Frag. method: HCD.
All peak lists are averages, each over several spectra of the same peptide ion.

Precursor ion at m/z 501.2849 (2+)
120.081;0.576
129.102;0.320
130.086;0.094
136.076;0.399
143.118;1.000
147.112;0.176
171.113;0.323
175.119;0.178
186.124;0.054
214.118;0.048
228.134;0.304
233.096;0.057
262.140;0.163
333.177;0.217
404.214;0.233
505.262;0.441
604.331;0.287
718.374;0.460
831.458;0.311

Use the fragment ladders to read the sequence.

Converting the precursor at m/z 501.2849 (2+) to neutral mass gives 1000.555 Da.

Here is the y series, read from the C-terminus and starting from water plus a proton (19.018):
y1 147.112: +128.094 = K
y2 262.140: +115.028 = D
y3 333.177: +71.037 = A
y4 404.214: +71.037 = A
y5 505.262: +101.048 = T
y6 604.331: +99.069 = V
y7 718.374: +114.043 = N
y8 831.458: +113.084 = L/I
Delta mass, final y ion to intact peptide (MH+): 170.10 = tentatively A + V, or G + L/I, order unknown

What the steps support is [gap 170.10]LNVTAADK; they leave the rest open. L = Leu or Ile.

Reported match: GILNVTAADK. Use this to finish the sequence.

170.10: GI, 170.106 by calculation
Calculated mass 1000.555 Da; observed 1000.555 Da.

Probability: 0.99
Peak labels:
147.112	y1 +K
262.140	y2 +D
333.177	y3 +A
404.214	y4 +A
505.262	y5 +T
604.331	y6 +V
718.374	y7 +N
831.458	y8 +L
171.113	b2 +GI
129.102	y1-18
130.086	y1-17
143.118	a2
186.124	internal NV-28
214.118	internal NV
228.134	internal LN